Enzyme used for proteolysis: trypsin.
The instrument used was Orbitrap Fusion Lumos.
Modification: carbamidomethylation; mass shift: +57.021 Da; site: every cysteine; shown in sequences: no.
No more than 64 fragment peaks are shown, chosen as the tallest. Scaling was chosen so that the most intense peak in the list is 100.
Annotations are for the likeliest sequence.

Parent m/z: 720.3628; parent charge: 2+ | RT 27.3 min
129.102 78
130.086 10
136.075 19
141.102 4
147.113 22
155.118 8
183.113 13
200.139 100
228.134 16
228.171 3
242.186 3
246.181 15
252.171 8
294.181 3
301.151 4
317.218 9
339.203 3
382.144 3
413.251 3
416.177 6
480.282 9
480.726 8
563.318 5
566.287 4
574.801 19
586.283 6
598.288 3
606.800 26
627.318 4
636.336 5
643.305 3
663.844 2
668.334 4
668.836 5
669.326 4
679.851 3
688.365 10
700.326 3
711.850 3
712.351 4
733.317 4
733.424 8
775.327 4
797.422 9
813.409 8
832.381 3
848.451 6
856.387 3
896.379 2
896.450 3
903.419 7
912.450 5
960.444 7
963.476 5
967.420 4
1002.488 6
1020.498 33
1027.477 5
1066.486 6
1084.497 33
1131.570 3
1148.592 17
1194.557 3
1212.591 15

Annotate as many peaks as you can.
147.113 → y1
246.181 → y2
317.218 → y3
480.282 → y4
627.318 → y5
797.422 → y7
912.450 → y8
1027.477 → y9
1084.497 → y10
1212.591 → y11
606.800 → y11++
228.134 → b2
413.251 → b4
643.305 → b6
700.326 → b7
813.409 → b8
960.444 → b9
480.726 → b9++
129.102 → y1-H2O
130.086 → y1-NH3
228.171 → y2-H2O
563.318 → y5-CH4SO
733.424 → y7-CH4SO
848.451 → y8-CH4SO
963.476 → y9-CH4SO
1020.498 → y10-CH4SO
1066.486 → y10-H2O
1148.592 → y11-CH4SO
574.801 → y11-CH4SO++
598.288 → y11-NH3++
339.203 → b3-NH3
896.450 → b9-CH4SO
200.139 → a2
688.365 → prec-CH4SO++
711.850 → prec-NH3++
242.186 → internal IK
301.151 → internal KGD
382.144 → internal M[Oxidation]YA
416.177 → internal KGDD
136.075 → imm. Y
712.351 → prec-NH3++ isotope

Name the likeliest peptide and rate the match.
NIKGDDGLM[Oxidation]YAVK [high]

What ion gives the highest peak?
The signal at m/z 200.139 is annotated a2: the first 2 residues (NI), charge 1+, minus CO.

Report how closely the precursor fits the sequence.
The calculated m/z equals 720.3636; accordingly, the error equals -1.1 ppm.

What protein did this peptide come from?
DUF3332 domain-containing protein (CTI16_07595, A0A2G8I691), residues 89 to 101; the same sequence is also encoded elsewhere (other genes: 7).